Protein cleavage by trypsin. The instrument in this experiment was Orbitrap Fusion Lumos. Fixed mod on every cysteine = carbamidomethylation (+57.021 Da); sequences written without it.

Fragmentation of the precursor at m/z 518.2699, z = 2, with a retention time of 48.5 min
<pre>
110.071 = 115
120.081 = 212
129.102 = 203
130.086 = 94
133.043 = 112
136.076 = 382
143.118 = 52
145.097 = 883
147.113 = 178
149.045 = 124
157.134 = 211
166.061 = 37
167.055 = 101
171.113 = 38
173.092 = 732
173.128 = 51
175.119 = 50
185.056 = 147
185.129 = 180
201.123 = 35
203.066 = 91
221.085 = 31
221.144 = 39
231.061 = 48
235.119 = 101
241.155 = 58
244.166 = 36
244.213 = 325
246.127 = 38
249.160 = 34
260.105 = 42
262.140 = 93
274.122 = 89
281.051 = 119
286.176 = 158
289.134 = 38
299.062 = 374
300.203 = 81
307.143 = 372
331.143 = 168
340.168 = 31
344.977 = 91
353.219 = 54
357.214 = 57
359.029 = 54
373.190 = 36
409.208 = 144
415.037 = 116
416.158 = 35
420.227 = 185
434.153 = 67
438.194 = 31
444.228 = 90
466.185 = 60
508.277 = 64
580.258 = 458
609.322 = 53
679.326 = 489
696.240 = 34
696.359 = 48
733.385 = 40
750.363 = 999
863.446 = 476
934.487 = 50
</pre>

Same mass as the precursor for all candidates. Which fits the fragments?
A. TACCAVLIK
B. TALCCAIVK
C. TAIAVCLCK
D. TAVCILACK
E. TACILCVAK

TAIAVCLCK, option C.

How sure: 0.99
Fragment matches: 129.102 (y1-H2O); 130.086 (y1-NH3); 133.043 (imm. C(cam)); 143.118 (internal AV-CO); 145.097 (a2); 147.113 (y1); 157.134 (internal AI-CO); 171.113 (internal AV); 173.092 (b2); 185.129 (internal AI); 246.127 (internal CL-CO); 260.105 (internal VC); 274.122 (internal CL); 286.176 (b3); 289.134 (y2-H2O); 307.143 (y2); 331.143 (internal AVC); 340.168 (y5^2); 357.214 (b4); 373.190 (internal VCL); 420.227 (y3); 434.153 (internal CLC); 444.228 (internal IAVC); 580.258 (y4); 679.326 (y5); 750.363 (y6); 863.446 (y7); 934.487 (y8)